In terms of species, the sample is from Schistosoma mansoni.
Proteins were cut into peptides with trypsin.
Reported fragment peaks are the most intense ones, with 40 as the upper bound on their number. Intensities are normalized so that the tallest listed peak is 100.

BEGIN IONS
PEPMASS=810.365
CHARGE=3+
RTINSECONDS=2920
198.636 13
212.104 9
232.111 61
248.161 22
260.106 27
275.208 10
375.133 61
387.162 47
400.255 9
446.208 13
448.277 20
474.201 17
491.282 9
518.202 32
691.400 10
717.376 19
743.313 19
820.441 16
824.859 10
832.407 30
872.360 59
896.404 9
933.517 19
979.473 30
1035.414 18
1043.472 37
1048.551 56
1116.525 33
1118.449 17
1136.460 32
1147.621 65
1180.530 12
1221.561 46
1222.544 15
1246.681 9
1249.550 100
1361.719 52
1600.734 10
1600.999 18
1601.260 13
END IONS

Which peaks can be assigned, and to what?
y2 248.161; b3 387.162; y4 448.277; b4 518.202; y7-CH4SO 717.376; b6 743.313; b13^2 824.859; y8-CH4SO 832.407; b7 872.360; y8 896.404; y9-CH4SO 979.473; b8 1035.414; y9 1043.472; y10-CH4SO 1116.525; b9-H2O 1118.449; b9 1136.460; y10 1180.530; a10 1221.561; b10 1249.550

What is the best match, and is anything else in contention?
RDDMPQEYTLHFN(+0.98)GM(+15.99)ESLTK (confidence 98%)